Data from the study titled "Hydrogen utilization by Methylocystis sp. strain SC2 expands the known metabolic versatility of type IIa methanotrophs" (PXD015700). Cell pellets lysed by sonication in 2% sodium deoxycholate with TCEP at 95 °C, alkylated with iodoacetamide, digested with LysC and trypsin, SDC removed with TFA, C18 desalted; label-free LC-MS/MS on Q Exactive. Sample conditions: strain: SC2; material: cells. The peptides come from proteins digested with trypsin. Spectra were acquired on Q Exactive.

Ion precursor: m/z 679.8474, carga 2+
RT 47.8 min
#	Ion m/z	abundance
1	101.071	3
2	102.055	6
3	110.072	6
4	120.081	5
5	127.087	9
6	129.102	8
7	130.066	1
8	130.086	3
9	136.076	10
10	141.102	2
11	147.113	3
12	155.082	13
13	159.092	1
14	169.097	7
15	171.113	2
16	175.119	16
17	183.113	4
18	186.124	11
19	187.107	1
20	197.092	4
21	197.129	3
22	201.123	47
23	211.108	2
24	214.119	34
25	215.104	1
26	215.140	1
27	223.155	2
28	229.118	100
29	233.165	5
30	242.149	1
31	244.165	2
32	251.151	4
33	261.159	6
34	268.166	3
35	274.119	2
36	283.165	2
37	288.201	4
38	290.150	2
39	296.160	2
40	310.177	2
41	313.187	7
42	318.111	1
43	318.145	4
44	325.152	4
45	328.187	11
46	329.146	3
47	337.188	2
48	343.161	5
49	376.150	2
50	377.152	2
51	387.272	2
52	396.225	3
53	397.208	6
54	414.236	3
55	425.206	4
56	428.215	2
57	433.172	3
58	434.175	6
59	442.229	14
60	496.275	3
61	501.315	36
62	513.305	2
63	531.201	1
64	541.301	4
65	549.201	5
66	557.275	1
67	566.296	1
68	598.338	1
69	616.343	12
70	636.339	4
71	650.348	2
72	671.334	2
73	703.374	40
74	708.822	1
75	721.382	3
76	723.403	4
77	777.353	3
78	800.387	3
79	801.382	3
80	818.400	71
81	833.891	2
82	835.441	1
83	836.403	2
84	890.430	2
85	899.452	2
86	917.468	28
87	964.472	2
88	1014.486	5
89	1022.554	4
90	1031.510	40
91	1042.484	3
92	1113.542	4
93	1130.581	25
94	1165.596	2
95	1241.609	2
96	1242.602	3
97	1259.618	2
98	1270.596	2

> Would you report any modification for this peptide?
No, none to report.

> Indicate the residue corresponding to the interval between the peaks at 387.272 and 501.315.
Taking the difference yields 114.043, in agreement with asparagine (N), residue mass 114.043.

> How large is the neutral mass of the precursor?
1357.680 Da, found by subtracting 1.00728 from the m/z and multiplying the difference by 2.

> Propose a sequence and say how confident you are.
VEVNVDSDNVIR
Confidence: 0.99
Other candidates: none found

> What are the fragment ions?
102.055 -> Imm-E, 175.119 -> y1, 186.124 -> VN-CO internal, 187.107 -> VD-CO internal, 201.123 -> a2, 211.108 -> b2-H2O, 214.119 -> VN internal, 215.104 -> VD internal, 229.118 -> b2, 288.201 -> y2, 310.177 -> b3-H2O, 313.187 -> VNV internal, 325.152 -> EVN-H2O internal, 328.187 -> b3, 329.146 -> NVD internal, 343.161 -> EVN internal, 387.272 -> y3, 414.236 -> a4, 425.206 -> b4-NH3, 428.215 -> VNVD internal, 442.229 -> b4, 501.315 -> y4, 513.305 -> a5, 541.301 -> b5, 557.275 -> y10-NH3^2+, 616.343 -> y5, 671.334 -> prec-NH3^2+, 703.374 -> y6, 800.387 -> y7-H2O, 801.382 -> y7-NH3, 818.400 -> y7, 899.452 -> y8-H2O, 917.468 -> y8, 1014.486 -> y9-NH3, 1031.510 -> y9, 1130.581 -> y10, 1241.609 -> y11-H2O, 1242.602 -> y11-NH3, 1259.618 -> y11

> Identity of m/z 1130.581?
For m/z 1130.581, the assignment is y10: the last 10 residues (VNVDSDNVIR), charge 1+.

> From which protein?
Uptake hydrogenase large subunit (EHO51_17480, A0A3G8MAN2, Methylocystis rosea), residues 59 to 70.

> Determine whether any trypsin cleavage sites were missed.
No site was missed.

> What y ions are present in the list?
y1, y2, y3, y4, y5, y6, y7, y8, y9, y10 and y11.